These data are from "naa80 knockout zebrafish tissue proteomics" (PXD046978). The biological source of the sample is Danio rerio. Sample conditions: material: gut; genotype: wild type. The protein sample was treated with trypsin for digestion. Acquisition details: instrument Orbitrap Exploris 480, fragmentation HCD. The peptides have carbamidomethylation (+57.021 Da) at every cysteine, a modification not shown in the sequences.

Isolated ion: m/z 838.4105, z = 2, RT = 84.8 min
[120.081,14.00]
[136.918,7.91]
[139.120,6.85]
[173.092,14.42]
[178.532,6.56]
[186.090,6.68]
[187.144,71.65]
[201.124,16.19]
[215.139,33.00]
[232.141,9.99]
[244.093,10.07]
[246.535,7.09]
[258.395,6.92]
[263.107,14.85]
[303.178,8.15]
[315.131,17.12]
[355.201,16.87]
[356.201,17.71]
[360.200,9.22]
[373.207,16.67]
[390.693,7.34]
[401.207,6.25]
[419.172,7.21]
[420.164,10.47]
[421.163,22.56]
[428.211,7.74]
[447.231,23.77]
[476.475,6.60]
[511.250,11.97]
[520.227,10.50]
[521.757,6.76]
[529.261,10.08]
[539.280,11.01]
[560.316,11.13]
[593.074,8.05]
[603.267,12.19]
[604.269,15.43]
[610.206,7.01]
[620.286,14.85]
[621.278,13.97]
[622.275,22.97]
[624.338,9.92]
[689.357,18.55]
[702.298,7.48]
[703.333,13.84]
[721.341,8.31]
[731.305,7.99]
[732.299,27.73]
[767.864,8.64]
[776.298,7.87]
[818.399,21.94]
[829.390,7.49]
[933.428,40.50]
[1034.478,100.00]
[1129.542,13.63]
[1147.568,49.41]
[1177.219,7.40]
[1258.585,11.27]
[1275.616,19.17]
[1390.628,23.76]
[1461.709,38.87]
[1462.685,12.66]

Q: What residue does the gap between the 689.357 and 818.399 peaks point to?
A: The observed gap, 129.042, agrees with the residue mass of glutamate (E), 129.043.

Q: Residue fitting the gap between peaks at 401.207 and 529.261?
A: Measured gap 128.054 versus residue mass 128.059: a match to glutamine (Q).

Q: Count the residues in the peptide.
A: 15 residues in total.

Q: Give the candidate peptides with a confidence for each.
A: TLADQLTDEELSQGR
Assignment confidence: 99%

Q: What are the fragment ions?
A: {"a2": 187.144, "internal LS": 201.124, "b2": 215.139, "y2": 232.141, "internal DQ": 244.093, "internal ADQ": 315.131, "y3": 360.200, "a4": 373.207, "b4": 401.207, "y4": 447.231, "b5-H2O": 511.250, "b5": 529.261, "y5": 560.316, "b6-H2O": 624.338, "y6": 689.357, "y7": 818.399, "y8": 933.428, "y9": 1034.478, "y10-H2O": 1129.542, "y10": 1147.568, "y11-NH3": 1258.585, "y11": 1275.616, "y12": 1390.628}

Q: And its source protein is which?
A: NAD-dependent malic enzyme, mitochondrial isoform X1 (me2, A0AC58JIG3), residues 496 to 510.